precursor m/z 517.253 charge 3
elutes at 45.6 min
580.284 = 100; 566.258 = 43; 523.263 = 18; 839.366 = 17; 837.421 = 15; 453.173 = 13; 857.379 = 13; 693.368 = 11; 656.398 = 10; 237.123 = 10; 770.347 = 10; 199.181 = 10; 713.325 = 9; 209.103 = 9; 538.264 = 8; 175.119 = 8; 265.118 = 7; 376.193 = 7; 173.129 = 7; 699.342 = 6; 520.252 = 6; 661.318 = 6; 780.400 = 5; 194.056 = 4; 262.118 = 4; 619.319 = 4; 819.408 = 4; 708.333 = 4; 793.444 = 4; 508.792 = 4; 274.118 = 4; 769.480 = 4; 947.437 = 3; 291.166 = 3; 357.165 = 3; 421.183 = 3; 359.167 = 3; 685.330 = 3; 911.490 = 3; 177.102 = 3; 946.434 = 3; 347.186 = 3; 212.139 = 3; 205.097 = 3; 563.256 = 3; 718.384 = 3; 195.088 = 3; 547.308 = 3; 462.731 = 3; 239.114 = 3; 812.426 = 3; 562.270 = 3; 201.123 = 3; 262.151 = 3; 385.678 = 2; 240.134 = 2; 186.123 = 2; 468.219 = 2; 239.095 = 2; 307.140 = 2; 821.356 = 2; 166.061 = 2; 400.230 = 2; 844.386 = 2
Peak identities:
ion	m/z
y1	175.12
y2	262.15
y3	376.19
y4	523.26
y5	580.28
y6	693.37
y6++	347.19
y7	780.40
y8	837.42
b2	209.10
b4	453.17
b5	566.26
b6	713.33
b6++	357.17
b7	770.35
b7++	385.68
b8	857.38
y3-NH3	359.17
y5-H2O	562.27
y5-NH3	563.26
y8-H2O	819.41
b8-H2O	839.37
a5	538.26
a6	685.33
int. SI-CO	173.13
int. FG-CO	177.10
int. SI	201.12
int. FG	205.10
int. FN	262.12
First choice: HAEDLFGSIGFNSR (near certain)
Mods: none; Formula: C68H100N20O22; Monoisotopic mass: 1548.7321 Da; Intensity explained: 71%; Cleavages seen: 11 of 13; Precursor neutral mass: 1548.737 Da; Residues the ladder does not order: H1-A2, E3-D4

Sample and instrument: The sample: organism: Botrytis cinerea; strain: B05.10; material: mycelium; genotype: wild type; medium: YEPD; extract: anti-lactyllysine enriched tryptic peptides. Digestion of the proteins employed trypsin. The fragmentation method was HCD, and the measurements were made on Q Exactive HF.